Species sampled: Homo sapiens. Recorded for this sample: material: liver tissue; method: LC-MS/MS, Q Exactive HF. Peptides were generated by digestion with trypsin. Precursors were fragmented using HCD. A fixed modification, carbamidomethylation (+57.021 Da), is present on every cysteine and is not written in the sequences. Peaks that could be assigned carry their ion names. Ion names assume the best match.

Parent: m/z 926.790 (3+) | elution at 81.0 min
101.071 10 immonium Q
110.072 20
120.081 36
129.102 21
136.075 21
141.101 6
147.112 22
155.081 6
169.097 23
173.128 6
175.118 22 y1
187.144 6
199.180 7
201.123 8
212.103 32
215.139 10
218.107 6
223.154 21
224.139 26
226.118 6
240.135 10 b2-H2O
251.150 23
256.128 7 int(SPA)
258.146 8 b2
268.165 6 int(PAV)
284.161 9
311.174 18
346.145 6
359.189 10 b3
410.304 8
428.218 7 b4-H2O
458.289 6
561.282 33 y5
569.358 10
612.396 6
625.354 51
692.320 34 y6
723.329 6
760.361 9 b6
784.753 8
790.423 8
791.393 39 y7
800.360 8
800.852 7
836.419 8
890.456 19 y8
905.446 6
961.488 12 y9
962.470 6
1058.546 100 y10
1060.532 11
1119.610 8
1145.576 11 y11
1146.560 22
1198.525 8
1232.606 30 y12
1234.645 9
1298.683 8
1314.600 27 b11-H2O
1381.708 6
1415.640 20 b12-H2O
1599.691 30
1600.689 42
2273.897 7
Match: (carb)-TITSQWKEEDATLSSPAVVMPTMGR (prob. 99%)
Modified residues: carbamylation on the N-terminus | Elemental formula: C118H192N32O41S2 | Monoisotopic mass: 2777.3364 Da | Bonds covered: 12 of 24 | Source protein: Methylmalonate-semialdehyde/malonate-semialdehyde dehydrogenase [acylating], mitochondrial (ALDH6A1, Q02252) | Protein positions: 511-535 | Species: Homo sapiens